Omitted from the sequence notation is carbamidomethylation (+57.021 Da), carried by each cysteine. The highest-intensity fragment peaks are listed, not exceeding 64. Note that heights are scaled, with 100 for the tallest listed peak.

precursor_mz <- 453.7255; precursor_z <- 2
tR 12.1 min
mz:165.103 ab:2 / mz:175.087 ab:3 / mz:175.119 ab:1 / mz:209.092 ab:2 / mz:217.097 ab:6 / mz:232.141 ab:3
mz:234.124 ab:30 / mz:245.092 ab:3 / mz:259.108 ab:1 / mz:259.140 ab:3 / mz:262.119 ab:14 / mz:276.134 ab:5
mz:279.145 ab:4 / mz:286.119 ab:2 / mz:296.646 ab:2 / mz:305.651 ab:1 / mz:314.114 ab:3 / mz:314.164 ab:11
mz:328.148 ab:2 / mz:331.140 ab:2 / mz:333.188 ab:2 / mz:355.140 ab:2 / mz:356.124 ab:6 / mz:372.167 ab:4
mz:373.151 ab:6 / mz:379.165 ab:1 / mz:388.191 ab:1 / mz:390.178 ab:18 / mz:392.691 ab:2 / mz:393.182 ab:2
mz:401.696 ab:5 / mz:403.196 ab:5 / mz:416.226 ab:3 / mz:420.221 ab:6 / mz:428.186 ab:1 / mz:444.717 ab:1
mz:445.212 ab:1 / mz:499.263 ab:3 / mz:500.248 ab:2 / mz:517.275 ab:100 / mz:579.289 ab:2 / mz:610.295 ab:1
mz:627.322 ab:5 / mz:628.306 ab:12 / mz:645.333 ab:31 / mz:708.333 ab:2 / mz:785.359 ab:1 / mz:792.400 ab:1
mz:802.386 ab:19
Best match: NFQPSTGR (confidence 99%)
Molecular formula: C38H59N13O13 | Precursor mass error: +1.0 ppm | Bonds covered: 7 of 7 | From protein: pyruvate carboxylase (TGME49_284190, S8F846) | Location: 569-576 | Taxon: Toxoplasma gondii | Precursor neutral mass: 905.436 Da | Residues whose order the peaks leave open: none
Peak assignments:
mz:165.103 ab:2 (unknown) / mz:175.087 ab:3 (unknown) / mz:175.119 ab:1 (y(1)) / mz:209.092 ab:2 (unknown) / mz:217.097 ab:6 (unknown) / mz:232.141 ab:3 (y(2))
mz:234.124 ab:30 (a(2)) / mz:245.092 ab:3 (b(2)-NH3) / mz:259.108 ab:1 (unknown) / mz:259.140 ab:3 (y(5)^2) / mz:262.119 ab:14 (b(2)) / mz:276.134 ab:5 (int. FQ)
mz:279.145 ab:4 (unknown) / mz:286.119 ab:2 (unknown) / mz:296.646 ab:2 (unknown) / mz:305.651 ab:1 (unknown) / mz:314.114 ab:3 (unknown) / mz:314.164 ab:11 (y(6)-H2O^2)
mz:328.148 ab:2 (unknown) / mz:331.140 ab:2 (unknown) / mz:333.188 ab:2 (y(3)) / mz:355.140 ab:2 (unknown) / mz:356.124 ab:6 (unknown) / mz:372.167 ab:4 (b(3)-H2O)
mz:373.151 ab:6 (b(3)-NH3) / mz:379.165 ab:1 (unknown) / mz:388.191 ab:1 (y(7)-NH3^2) / mz:390.178 ab:18 (b(3)) / mz:392.691 ab:2 (unknown) / mz:393.182 ab:2 (unknown)
mz:401.696 ab:5 (unknown) / mz:403.196 ab:5 (y(4)-NH3) / mz:416.226 ab:3 (unknown) / mz:420.221 ab:6 (y(4)) / mz:428.186 ab:1 (unknown) / mz:444.717 ab:1 (prec-H2O^2)
mz:445.212 ab:1 (prec-NH3^2) / mz:499.263 ab:3 (y(5)-H2O) / mz:500.248 ab:2 (y(5)-NH3) / mz:517.275 ab:100 (y(5)) / mz:579.289 ab:2 (unknown) / mz:610.295 ab:1 (unknown)
mz:627.322 ab:5 (y(6)-H2O) / mz:628.306 ab:12 (y(6)-NH3) / mz:645.333 ab:31 (y(6)) / mz:708.333 ab:2 (unknown) / mz:785.359 ab:1 (unknown) / mz:792.400 ab:1 (y(7))
mz:802.386 ab:19 (unknown)

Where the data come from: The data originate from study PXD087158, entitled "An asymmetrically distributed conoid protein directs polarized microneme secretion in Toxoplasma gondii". Source organism: Toxoplasma gondii ME49. Sample conditions: extract: streptavidin enrichment of biotinylated proteins, in-gel tryptic digest. Digestion was done with trypsin.